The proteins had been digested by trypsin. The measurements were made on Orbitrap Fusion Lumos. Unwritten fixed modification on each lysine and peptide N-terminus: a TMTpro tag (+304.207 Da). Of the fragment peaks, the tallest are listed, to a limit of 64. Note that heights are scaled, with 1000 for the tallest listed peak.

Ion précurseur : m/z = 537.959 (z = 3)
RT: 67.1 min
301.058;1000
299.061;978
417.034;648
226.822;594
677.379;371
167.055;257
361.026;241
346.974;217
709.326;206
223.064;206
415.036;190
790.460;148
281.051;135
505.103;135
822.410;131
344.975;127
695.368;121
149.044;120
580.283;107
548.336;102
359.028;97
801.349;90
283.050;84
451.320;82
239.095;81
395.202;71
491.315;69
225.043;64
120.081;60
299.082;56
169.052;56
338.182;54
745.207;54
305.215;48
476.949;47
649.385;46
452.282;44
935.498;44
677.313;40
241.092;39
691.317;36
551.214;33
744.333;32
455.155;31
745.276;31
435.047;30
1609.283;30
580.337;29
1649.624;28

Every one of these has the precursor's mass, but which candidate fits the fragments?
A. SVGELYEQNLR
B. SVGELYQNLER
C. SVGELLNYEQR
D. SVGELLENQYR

It is D, SVGELLENQYR. The counts of b and y ions that match are 6 for A, 6 for B, 7 for C and 9 for D.

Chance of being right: 99%
Peak assignments: 305.22 (cleaved tag), 338.18 (y2), 491.32 (b2), 548.34 (b3), 580.28 (y4), 649.39 (a4), 677.38 (b4), 691.32 (y5-H2O), 709.33 (y5), 790.46 (b5), 822.41 (y6), 935.50 (y7)